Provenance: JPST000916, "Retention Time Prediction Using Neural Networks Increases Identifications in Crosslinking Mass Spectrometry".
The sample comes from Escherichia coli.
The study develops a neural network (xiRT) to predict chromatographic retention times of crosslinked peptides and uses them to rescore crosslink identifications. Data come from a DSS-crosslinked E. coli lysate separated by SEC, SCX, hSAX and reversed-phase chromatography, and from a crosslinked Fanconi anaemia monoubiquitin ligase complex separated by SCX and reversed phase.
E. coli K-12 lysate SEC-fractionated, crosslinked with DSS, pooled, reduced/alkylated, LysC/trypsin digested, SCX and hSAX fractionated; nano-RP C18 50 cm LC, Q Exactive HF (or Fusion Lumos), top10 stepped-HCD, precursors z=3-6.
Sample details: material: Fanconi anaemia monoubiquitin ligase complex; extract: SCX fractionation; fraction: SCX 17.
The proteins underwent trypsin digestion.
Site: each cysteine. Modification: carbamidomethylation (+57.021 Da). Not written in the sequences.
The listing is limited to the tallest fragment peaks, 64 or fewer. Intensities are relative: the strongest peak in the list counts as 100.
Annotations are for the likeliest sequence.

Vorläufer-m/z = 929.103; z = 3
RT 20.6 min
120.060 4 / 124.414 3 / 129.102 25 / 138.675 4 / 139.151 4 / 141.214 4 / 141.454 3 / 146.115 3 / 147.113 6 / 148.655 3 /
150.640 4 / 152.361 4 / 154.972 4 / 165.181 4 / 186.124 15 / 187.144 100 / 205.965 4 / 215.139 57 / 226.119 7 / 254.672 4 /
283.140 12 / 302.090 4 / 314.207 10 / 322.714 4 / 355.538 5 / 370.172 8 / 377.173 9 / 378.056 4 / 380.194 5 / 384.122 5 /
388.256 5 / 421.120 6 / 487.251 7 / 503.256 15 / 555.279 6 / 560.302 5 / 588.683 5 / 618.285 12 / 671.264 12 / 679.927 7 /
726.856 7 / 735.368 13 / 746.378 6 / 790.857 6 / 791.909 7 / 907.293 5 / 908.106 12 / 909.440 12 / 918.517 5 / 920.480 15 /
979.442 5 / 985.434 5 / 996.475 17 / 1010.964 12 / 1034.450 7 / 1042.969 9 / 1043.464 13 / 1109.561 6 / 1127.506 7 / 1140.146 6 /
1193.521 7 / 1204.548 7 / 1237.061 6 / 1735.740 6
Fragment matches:
y1	147.113
y5	503.256
y6	618.285
y7	746.378
y8	909.440
y9	996.475
y10	1109.561
y10++	555.279
y19++	1042.969
b2	215.139
b3	314.207
y1-H2O	129.102
y9-NH3	979.442
y18-H2O++	985.434
y19-CH4SO++	1010.964
y19-NH3++	1034.450
a2	187.144
GK internal	186.124
PQ internal	226.119
PQTDND internal	671.264
y19++ 13C	1043.464
Peptide call: TIVSDGKPQTDNDTGM[+15.9949]ISYKDANGNK
Estimated confidence: 0.90
Also possible: nothing close
Chemical formula: C114H185N33O46S | Share of listed intensity explained: 59% | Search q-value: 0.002 | Protein's organism: Escherichia coli | Residues the ladder does not order: T1-I2, S4-K7, P8-M16, A22-N25